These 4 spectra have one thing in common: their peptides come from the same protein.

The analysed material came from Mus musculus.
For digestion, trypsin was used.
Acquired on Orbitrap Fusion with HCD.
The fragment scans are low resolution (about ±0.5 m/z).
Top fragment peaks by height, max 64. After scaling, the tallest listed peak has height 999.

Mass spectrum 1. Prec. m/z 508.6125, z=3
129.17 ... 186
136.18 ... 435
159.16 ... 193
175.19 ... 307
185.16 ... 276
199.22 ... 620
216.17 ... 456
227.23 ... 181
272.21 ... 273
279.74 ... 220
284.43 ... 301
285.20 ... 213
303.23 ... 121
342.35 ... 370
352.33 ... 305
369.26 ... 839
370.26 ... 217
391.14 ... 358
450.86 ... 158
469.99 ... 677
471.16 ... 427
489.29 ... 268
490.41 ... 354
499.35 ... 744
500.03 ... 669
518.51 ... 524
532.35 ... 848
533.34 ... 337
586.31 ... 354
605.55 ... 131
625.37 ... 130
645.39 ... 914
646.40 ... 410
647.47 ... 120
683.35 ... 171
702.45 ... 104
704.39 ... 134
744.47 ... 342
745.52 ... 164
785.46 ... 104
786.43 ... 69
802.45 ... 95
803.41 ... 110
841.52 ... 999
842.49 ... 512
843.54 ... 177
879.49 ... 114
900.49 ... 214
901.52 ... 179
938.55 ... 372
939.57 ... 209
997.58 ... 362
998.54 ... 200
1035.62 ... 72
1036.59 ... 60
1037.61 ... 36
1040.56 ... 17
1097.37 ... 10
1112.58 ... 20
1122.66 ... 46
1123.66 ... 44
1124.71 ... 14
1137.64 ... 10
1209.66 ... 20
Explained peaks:
136.18 → immonium Y
175.19 → y1
185.16 → y3^2+
216.17 → b2
272.21 → y2
303.23 → b3
342.35 → b7^2+
369.26 → y3
370.26 → y3 isotope
391.14 → b8^2+
469.99 → y8^2+
489.29 → b5
518.51 → y9^2+
532.35 → y4
533.34 → y4 isotope
586.31 → b6
645.39 → y5
646.40 → y5 isotope
683.35 → b7
744.47 → y6
745.52 → y6 isotope
841.52 → y7
842.49 → y7 isotope
879.49 → b9
938.55 → y8
939.57 → y8 isotope
1035.62 → y9
1036.59 → y9 isotope
1122.66 → y10
1137.64 → b11-18
Hits:
1. SQSVSPPPVLYPPR - very strong

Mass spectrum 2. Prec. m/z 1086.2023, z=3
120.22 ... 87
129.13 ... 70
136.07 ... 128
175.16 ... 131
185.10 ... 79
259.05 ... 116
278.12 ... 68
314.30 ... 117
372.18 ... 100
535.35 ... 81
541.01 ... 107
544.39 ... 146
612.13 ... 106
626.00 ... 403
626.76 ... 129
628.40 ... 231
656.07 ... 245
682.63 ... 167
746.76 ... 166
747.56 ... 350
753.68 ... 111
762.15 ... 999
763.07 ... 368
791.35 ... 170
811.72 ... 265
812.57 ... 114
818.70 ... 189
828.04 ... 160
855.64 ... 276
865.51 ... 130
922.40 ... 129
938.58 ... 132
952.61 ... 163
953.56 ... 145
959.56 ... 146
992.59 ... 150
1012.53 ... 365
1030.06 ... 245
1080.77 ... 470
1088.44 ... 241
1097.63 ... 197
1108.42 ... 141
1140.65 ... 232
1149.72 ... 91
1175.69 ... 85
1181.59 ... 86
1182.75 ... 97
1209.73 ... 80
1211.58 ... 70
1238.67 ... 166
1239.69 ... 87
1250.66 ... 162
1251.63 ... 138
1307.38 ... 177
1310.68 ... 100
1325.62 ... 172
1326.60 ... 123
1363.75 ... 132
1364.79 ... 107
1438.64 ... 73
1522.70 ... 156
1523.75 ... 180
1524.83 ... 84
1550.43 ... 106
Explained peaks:
120.22 → immonium F
136.07 → immonium Y
175.16 → y1
541.01 → y9^2+
544.39 → b9^2+
626.00 → b10^2+
656.07 → y11^2+
682.63 → b11^2+
762.15 → y13^2+
811.72 → b13^2+
818.70 → y14^2+
865.51 → y7
938.58 → y16-18^2+
952.61 → y8
959.56 → b8
1080.77 → y9
1140.65 → y19-18^2+
1149.72 → y19^2+
1209.73 → y10
1250.66 → b10
1251.63 → b10 isotope
1310.68 → y11
1363.75 → b11
1364.79 → b11 isotope
1522.70 → y13
1523.75 → y13 isotope
Hits:
1. GLFEQRVEQYLEELPDTEQSGMNKFLR - very strong

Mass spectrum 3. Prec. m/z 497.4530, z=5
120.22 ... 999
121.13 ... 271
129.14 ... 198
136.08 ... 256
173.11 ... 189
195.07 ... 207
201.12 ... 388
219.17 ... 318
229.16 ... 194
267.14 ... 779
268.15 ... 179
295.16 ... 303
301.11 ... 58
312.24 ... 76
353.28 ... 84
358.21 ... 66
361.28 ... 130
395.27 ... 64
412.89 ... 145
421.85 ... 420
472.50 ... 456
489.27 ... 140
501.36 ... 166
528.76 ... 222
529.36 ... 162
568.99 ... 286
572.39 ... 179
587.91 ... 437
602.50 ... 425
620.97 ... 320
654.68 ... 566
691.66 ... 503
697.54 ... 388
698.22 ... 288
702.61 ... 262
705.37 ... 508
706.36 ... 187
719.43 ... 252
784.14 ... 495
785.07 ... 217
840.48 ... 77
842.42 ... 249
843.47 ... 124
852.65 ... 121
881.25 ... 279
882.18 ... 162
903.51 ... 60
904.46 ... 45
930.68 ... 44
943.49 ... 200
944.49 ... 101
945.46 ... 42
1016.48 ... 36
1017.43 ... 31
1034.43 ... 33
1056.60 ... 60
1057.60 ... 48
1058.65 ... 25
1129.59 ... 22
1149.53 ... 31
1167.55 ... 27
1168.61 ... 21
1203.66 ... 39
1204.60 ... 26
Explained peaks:
120.22 → immonium F
136.08 → immonium Y
267.14 → a2
295.16 → b2
353.28 → y6^2+
361.28 → y3
421.85 → y7^2+
472.50 → y8^2+
489.27 → y4
528.76 → y9^2+
568.99 → y14^3+
587.91 → y15^3+
602.50 → y10^2+
620.97 → y16^3+
654.68 → y17^3+
697.54 → y18^3+
702.61 → y12^2+
705.37 → y6
706.36 → y6 isotope
784.14 → y13^2+
842.42 → y7
843.47 → y7 isotope
852.65 → y14^2+
881.25 → y15^2+ or b15-18^2+
930.68 → y16^2+
943.49 → y8
944.49 → y8 isotope
1056.60 → y9
1057.60 → y9 isotope
1149.53 → b10-18
1167.55 → b10
1203.66 → y10
1204.60 → y10 isotope
Hits:
1. FFVETVGHYSLFLTHSEKGER - very strong

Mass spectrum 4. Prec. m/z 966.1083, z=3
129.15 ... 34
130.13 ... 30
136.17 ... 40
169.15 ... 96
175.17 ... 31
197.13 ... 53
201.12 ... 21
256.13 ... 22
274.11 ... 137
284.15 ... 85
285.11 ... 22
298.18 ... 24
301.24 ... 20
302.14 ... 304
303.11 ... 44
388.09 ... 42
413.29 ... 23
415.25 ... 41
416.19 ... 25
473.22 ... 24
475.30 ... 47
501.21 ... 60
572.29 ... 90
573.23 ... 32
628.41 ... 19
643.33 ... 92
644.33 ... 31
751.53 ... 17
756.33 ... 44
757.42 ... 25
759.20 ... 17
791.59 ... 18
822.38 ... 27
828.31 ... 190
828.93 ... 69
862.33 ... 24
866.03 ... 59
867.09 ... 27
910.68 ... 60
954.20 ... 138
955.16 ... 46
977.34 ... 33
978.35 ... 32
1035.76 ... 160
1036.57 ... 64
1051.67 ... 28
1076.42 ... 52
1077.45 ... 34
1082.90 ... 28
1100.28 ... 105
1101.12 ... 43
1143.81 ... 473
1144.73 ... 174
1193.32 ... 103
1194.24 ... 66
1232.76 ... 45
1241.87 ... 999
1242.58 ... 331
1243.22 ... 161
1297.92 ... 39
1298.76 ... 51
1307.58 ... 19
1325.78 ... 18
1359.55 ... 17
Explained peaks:
136.17 → immonium Y
175.17 → y1
274.11 → a2
284.15 → b2-18
302.14 → b2
415.25 → b3
475.30 → y4
572.29 → y5-18
828.31 → y22^3+
910.68 → y16^2+
954.20 → y17^2+ or b16^2+
1035.76 → y18^2+
1100.28 → y19^2+
1143.81 → y20^2+
1193.32 → y21^2+
1241.87 → y22^2+
Hits:
1. DWLPVSEYSSETFSFMLTGEDGSRR - very strong

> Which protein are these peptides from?
DENN domain-containing protein 2B (Dennd2b, Q924W7).

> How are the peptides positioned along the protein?
SQSVSPPPVLYPPR (28-41), DWLPVSEYSSETFSFMLTGEDGSRR (749-773), FFVETVGHYSLFLTHSEKGER (1030-1050), GLFEQRVEQYLEELPDTEQSGMNKFLR (1095-1121).

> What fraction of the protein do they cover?
The covered part amounts to 87 of 1134 residues (8%).